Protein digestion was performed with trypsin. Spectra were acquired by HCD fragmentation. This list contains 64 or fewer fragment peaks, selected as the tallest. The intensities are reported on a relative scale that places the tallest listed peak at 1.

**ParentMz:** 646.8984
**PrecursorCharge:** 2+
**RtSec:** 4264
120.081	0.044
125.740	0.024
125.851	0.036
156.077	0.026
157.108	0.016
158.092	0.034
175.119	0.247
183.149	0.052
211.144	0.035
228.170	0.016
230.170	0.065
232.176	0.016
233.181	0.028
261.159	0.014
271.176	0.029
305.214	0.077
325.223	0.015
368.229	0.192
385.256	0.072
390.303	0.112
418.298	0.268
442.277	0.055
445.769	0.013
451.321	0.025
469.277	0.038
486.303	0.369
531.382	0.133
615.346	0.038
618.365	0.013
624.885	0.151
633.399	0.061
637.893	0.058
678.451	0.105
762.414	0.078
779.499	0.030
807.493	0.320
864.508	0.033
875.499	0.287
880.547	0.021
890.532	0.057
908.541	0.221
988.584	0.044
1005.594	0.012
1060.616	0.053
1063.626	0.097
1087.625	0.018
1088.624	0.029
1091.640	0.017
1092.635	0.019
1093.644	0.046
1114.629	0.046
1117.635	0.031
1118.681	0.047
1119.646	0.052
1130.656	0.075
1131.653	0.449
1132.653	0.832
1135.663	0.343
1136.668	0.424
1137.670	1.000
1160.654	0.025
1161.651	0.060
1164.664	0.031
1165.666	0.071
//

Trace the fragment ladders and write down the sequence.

Neutral mass 1291.782 Da (precursor m/z 646.8984, 2+).

The y series is read from the C-terminus and starts from water plus a proton (19.018):
y1 175.119: +156.101 = R
y3 385.256: +210.137 = a mass that would fit L/I + P
y4 486.303: +101.047 = T
y5 615.346: +129.043 = E
y6 762.414: +147.068 = F
y7 875.499: +113.085 = L/I
Remainder from the last y ion to MH+: 417.29 = L/I with the terminal +304.21

The b ions, taken from the N-terminus, build up from a proton (1.007):
b1 418.298: +417.291 = L/I with the terminal +304.21
b2 531.382: +113.084 = L/I
b3 678.451: +147.069 = F
b4 807.493: +129.042 = E
b5 908.541: +101.048 = T
b6 1005.594: +97.053 = P
b7 1118.681: +113.087 = L/I
Interval from the last b ion to the full peptide (MH+ less H2O): 156.10 = R

Peptide match (tmtpro)-IIFETPLR; calc. mass 1291.782 Da. The masses do not tell L from I, so that choice is not read from the ladders.

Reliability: 99%
Assigned peaks:
immonium F: 120.08
y1-H2O: 157.11
y1-NH3: 158.09
y1: 175.12
y2-NH3: 271.18
cleaved tag: 305.21
y3-NH3: 368.23
y3: 385.26
a1: 390.30
b1: 418.30
y4-NH3: 469.28
y4: 486.30
b2: 531.38
y5: 615.35
prec-H2O++: 637.89
b3: 678.45
y6: 762.41
a4: 779.50
b4: 807.49
y7: 875.50
a5: 880.55
b5-H2O: 890.53
b5: 908.54
b6: 1005.59
b7: 1118.68